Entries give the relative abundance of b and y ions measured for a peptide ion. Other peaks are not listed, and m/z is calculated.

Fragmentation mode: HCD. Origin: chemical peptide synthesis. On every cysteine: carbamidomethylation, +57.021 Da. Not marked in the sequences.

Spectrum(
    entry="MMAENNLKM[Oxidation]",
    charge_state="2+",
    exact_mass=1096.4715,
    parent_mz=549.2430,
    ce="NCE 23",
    Mz=[166.053, 263.088, 294.148, 334.125, 407.232, 418.203, 463.168, 483.723, 521.275, 635.318, 691.254, 764.361, 804.338, 835.398, 932.433, 966.438],
    rel_int=[14, 37, 11, 13, 3, 7, 4, 12, 3, 12, 2, 18, 6, 100, 6, 22],
    annotation=["y1", "b2", "y2", "b3", "y3", "y7(2+)", "b4", "y8(2+)", "y4", "y5", "b6", "y6", "b7", "y7", "b8", "y8"]
)

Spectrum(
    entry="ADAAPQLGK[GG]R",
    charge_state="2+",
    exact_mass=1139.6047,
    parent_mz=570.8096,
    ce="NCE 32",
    Mz=[175.119, 187.071, 258.108, 329.146, 406.741, 417.257, 442.259, 474.278, 587.362, 715.421, 812.474, 883.511, 954.548],
    rel_int=[3, 9, 47, 7, 56, 1, 4, 13, 16, 9, 100, 6, 3],
    annotation=["y1", "b2", "b3", "b4", "y6(2+)", "y2", "y7(2+)", "y3", "y4", "y5", "y6", "y7", "y8"]
)

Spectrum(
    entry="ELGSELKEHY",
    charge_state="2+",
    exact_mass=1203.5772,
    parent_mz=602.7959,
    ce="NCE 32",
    Mz=[182.081, 243.134, 319.140, 345.184, 387.187, 409.706, 448.183, 453.222, 481.733, 512.259, 538.275, 576.278, 689.362, 818.404, 886.452, 905.436, 962.458, 1075.542],
    rel_int=[53, 16, 45, 4, 10, 2, 20, 12, 48, 16, 29, 38, 39, 25, 6, 19, 100, 4],
    annotation=["y1", "b2", "y2", "y5(2+)", "b4", "y6(2+)", "y3", "y7(2+)", "y8(2+)", "b9(2+)", "y9(2+)", "y4", "y5", "y6", "b8", "y7", "y8", "y9"]
)

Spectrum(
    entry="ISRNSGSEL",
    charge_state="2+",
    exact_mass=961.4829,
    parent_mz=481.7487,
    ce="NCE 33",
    Mz=[132.102, 201.123, 261.145, 357.224, 416.201, 471.267, 558.299, 615.321, 702.353, 762.374, 831.396, 849.406],
    rel_int=[52, 3, 2, 7, 4, 5, 8, 30, 56, 10, 100, 54],
    annotation=["y1", "b2", "y2", "b3", "b8(2+)", "b4", "b5", "b6", "b7", "y7", "b8", "y8"]
)

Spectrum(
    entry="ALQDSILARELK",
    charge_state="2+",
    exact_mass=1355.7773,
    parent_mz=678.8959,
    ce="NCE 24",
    Mz=[147.113, 185.128, 260.197, 313.187, 428.214, 465.293, 515.246, 545.341, 549.301, 586.835, 616.378, 643.377, 729.462, 842.546, 929.578, 1044.605, 1097.595, 1172.663, 1210.679],
    rel_int=[44, 15, 51, 15, 25, 12, 15, 17, 25, 100, 35, 13, 52, 16, 62, 51, 79, 19, 56],
    annotation=["y1", "b2", "y2", "b3", "b4", "y8(2+)", "b5", "y4", "b10(2+)", "y10(2+)", "y5", "y11(2+)", "y6", "y7", "y8", "y9", "b10", "y10", "b11"]
)

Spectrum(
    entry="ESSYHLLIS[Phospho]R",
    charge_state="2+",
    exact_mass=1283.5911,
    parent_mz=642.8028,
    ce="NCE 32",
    Mz=[175.119, 217.082, 304.114, 342.117, 604.236, 717.320, 830.404, 943.488],
    rel_int=[24, 24, 41, 7, 100, 71, 31, 6],
    annotation=["y1", "b2", "b3", "y2", "b5", "b6", "b7", "b8"]
)

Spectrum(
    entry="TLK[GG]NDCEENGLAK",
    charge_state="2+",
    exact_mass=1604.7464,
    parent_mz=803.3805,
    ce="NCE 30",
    Mz=[147.113, 215.139, 218.150, 331.234, 388.255, 457.277, 502.298, 631.341, 696.315, 752.857, 760.384, 920.414, 975.420, 1035.441, 1149.484, 1391.622],
    rel_int=[18, 14, 32, 4, 20, 65, 19, 14, 86, 20, 12, 31, 7, 44, 100, 17],
    annotation=["y1", "b2", "y2", "y3", "y4", "b3", "y5", "y6", "y11(2+)", "y12(2+)", "y7", "y8", "b7", "y9", "y10", "y11"]
)